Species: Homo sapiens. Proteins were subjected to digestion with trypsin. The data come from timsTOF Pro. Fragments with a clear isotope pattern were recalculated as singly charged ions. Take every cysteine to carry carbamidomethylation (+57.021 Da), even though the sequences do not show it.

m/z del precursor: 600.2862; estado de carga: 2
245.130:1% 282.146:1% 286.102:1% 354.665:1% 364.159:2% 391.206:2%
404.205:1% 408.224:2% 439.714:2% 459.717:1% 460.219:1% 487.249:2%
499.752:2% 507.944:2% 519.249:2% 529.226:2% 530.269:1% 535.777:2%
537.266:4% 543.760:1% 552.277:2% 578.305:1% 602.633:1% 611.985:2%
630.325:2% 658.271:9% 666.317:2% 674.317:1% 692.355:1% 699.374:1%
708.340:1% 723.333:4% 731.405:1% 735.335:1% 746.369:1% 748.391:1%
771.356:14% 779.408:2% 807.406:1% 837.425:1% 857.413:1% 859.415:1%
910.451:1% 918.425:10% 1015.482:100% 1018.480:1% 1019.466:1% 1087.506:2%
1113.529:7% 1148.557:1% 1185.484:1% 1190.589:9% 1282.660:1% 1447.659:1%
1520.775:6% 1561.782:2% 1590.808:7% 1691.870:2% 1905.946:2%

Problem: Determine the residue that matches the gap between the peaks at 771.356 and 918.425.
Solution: The gap amounts to 147.069; the matching residue is phenylalanine (F) at residue mass 147.068.

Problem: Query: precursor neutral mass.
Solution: With 1.00728 as the proton mass, (m/z − 1.00728) × 2 = 1198.558 Da.

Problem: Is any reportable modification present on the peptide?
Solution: Yes. Modification list: an acetaldehyde adduct on the N-terminus.

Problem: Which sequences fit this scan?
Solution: [Delta:H(2)C(2)]-SAPFIECHGR
ID confidence: very likely, 85%
Other contenders: something else - long shot, 15%

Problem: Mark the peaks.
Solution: 529.226 -> y4 | 658.271 -> y5 | 771.356 -> y6 | 918.425 -> y7 | 459.717 -> y7++ | 1015.482 -> y8 | 543.760 -> y9++ | 282.146 -> b3 | 245.130 -> int. PF | 460.219 -> y7++ M+1